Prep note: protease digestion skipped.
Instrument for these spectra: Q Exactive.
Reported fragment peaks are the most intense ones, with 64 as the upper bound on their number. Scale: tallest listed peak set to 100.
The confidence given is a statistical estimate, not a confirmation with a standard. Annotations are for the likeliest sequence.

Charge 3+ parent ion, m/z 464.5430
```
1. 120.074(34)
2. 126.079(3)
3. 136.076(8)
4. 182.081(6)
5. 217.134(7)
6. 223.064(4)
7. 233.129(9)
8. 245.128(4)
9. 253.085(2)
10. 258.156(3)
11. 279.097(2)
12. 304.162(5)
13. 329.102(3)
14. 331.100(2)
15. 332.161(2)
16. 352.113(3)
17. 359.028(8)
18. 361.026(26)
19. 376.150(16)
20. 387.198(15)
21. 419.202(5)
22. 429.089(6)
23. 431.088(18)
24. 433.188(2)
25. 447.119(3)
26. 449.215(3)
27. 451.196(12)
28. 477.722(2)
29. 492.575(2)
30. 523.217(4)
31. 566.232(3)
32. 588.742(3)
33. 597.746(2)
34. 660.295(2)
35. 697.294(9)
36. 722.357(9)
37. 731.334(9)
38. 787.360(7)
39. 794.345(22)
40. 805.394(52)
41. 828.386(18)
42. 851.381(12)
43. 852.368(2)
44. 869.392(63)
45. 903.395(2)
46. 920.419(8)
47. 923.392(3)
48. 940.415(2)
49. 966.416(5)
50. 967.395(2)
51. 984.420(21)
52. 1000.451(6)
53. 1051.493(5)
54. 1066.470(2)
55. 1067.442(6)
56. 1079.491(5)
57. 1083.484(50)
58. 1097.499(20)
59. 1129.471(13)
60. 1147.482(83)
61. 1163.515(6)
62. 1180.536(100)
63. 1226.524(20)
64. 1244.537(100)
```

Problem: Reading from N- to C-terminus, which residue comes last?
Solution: The residue is methionine (M).

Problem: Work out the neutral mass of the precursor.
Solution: M = (m/z − 1.00728) × 3 = 1390.607 Da.

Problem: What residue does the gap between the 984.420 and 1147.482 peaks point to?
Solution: The spacing of 163.062 matches tyrosine (Y), whose residue mass is 163.063.

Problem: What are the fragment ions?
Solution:
y3: 451.196
y6: 869.392
y7: 984.420
y8: 1147.482
y9: 1244.537
b2: 245.128
b4: 523.217
y2-CH4SO: 258.156
y3-CH4SO: 387.198
y3-H2O: 433.188
y6-CH4SO: 805.394
y6-H2O: 851.381
y6-NH3: 852.368
y7-CH4SO: 920.419
y7-H2O: 966.416
y7-NH3: 967.395
y8-CH4SO: 1083.484
y8-H2O: 1129.471
y9-CH4SO: 1180.536
y9-H2O: 1226.524
a2: 217.134
internal YD: 279.097
internal PYD: 376.150
internal DFR: 419.202
internal PYDFRD: 794.345
immonium Y: 136.076

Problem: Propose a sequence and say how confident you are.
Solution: FPYDFRDERM(ox)
Est. probability: 99%

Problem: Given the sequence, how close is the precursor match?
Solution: The m/z calculates to 464.5398, so the error is +6.9 ppm.